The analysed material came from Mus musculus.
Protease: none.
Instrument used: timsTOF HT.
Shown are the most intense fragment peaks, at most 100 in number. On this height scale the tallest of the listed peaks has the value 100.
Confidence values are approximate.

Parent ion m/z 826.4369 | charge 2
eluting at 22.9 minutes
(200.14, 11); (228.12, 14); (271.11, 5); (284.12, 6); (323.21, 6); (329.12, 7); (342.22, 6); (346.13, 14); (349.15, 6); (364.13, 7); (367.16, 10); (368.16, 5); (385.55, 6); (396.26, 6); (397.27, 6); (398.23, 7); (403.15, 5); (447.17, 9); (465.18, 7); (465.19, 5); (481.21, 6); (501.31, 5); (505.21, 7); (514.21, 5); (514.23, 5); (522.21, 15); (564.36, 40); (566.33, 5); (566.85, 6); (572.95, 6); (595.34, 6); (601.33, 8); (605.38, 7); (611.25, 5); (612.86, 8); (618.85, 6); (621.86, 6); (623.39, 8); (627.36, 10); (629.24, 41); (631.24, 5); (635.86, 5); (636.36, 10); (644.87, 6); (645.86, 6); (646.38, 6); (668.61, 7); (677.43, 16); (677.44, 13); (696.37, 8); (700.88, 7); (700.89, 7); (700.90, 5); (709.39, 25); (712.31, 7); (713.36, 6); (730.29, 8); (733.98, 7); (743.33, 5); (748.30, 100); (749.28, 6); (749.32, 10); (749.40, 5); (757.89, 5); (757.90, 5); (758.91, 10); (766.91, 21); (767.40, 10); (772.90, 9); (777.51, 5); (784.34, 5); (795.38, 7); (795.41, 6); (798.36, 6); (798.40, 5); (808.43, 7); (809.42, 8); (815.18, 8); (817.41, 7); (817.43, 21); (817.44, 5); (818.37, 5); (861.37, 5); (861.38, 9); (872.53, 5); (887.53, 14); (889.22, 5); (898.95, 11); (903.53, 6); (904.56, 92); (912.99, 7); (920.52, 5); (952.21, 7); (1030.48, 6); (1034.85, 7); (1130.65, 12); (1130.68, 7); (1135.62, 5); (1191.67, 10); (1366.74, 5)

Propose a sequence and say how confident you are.
QVLGPKPALPEGTEDT
P(correct): 99%
Next best: none close

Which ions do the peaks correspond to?
200.14 is a2; 323.21 is b3-H2O; 346.13 is y3-H2O; 364.13 is y3; 398.23 is b4; 403.15 is internal GTED; 447.17 is y4-H2O; 465.19 is y4; 501.31 is b10++; 514.21 is internal PEGTE; 522.21 is y5; 605.38 is b6-H2O; 623.39 is b6; 629.24 is internal PEGTED; 635.86 is b13-H2O++; 636.36 is b13-NH3++; 644.87 is b13++; 700.88 is b14-NH3++; 709.39 is b14++; 730.29 is y7-H2O; 748.30 is y7; 757.90 is b15-H2O++; 766.91 is b15++; 817.43 is precursor-H2O++; 861.38 is y8; 887.53 is b9-NH3; 904.56 is b9; 1130.65 is b11

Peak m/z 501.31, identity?
m/z 501.31 represents b10++, namely the first 10 residues (QVLGPKPALP), charge 2+.